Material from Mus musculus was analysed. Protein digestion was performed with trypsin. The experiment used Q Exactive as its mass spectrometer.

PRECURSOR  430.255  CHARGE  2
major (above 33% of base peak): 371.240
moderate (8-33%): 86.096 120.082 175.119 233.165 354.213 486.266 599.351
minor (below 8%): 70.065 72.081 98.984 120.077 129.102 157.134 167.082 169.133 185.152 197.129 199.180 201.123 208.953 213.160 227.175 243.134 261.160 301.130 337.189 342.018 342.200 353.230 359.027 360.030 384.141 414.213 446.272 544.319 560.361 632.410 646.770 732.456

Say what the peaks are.
y1 at 175.12, y3 at 371.24, y4 at 486.27, y5 at 599.35, b2 at 261.16, y3-18 at 353.23, y3-17 at 354.21, a2 at 233.17, int(PV-28) at 169.13, int(PV) at 197.13, int(LL-28) at 199.18, int(LL) at 227.18, int(LLD) at 342.20, P immonium at 70.07, V immonium at 72.08, L/I immonium at 86.10, F immonium at 120.08

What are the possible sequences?
FLLDPVR
Certainty: probable

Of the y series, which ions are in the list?
y1, y3, y4 and y5.

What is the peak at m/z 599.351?
Peak at m/z 599.351, assigned y5: the last 5 residues (LDPVR), charge 1+.

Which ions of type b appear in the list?
b2.